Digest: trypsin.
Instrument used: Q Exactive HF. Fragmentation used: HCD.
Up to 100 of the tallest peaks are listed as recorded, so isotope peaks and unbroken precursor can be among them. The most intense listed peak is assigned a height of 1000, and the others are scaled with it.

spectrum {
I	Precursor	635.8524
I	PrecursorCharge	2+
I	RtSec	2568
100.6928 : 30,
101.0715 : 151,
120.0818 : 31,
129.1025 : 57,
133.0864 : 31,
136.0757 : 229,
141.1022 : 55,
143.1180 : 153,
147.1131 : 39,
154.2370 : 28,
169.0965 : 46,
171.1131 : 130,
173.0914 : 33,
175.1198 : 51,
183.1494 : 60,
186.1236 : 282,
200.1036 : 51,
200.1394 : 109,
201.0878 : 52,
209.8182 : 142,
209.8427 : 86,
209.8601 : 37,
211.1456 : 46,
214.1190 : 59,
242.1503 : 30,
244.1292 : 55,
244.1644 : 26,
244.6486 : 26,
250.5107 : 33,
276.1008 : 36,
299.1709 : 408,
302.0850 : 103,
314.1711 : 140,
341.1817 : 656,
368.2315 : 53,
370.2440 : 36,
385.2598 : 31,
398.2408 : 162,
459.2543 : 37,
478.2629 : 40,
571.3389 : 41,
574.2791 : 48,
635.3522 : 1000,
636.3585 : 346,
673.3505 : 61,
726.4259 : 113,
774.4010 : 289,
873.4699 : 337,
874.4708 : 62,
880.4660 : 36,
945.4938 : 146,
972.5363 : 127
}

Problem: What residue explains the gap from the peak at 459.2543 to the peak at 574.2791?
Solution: For a gap of 115.0248, the match is aspartate (D), with residue mass 115.0269.

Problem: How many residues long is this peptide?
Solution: 12 residues long.

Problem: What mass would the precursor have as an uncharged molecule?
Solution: Take the m/z, subtract 1.00728, multiply what remains by 2, and you get 1269.690 Da.

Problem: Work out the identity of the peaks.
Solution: 147.1131 y1, 244.1644 y2, 459.2543 y4, 574.2791 y5, 673.3505 y6, 774.4010 y7, 873.4699 y8, 972.5363 y9, 171.1131 b2, 299.1709 b3, 398.2408 b4, 129.1025 y1-18, 314.1711 y3-17, 478.2629 y9-17^2, 143.1180 a2, 370.2440 a4, 101.0715 imm Q, 874.4708 y8 13C

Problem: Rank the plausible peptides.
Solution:
1. VAQVVTVDQSPK: almost certain